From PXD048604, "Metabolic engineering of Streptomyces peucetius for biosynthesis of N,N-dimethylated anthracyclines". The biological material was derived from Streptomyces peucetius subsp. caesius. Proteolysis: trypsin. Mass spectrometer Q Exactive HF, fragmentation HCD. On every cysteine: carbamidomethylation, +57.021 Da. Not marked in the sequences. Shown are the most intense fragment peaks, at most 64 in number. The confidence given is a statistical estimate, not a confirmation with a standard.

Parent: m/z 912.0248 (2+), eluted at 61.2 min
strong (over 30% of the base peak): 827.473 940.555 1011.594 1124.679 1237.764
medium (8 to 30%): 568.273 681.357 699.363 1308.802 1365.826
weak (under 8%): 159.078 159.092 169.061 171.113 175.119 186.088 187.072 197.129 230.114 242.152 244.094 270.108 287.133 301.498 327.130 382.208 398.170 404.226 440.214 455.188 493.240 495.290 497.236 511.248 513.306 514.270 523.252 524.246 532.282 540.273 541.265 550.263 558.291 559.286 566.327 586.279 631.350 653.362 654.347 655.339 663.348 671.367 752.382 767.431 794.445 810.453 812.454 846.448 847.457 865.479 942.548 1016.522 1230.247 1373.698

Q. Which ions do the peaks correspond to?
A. 175.119 y1 | 404.226 y4 | 532.282 y5 | 631.350 y6 | 827.473 y8 | 940.555 y9 | 1011.594 y10 | 1124.679 y11 | 1237.764 y12 | 1308.802 y13 | 1365.826 y14 | 171.113 b2 | 586.279 b7 | 699.363 b8 | 812.454 b9 | 514.270 y5-18 | 810.453 y8-17 | 440.214 b5-18 | 497.236 b6-18 | 568.273 b7-18 | 681.357 b8-18 | 794.445 b9-18 | 865.479 b10-18 | 558.291 a7 | 671.367 a8 | 159.078 internal-GT | 169.061 internal-GE-18 | 187.072 internal-GE | 197.129 internal-PV | 230.114 internal-TGA | 242.152 internal-GAL | 244.094 internal-GEG | 287.133 internal-QSA

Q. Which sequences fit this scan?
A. LGEGTGALLALPVVQSAAR, 99%

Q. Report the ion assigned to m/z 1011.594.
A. The peak at m/z 1011.594 is the ion y10, which here means the last 10 residues (ALPVVQSAAR), charge 1+.

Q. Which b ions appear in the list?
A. b2, b7, b8 and b9.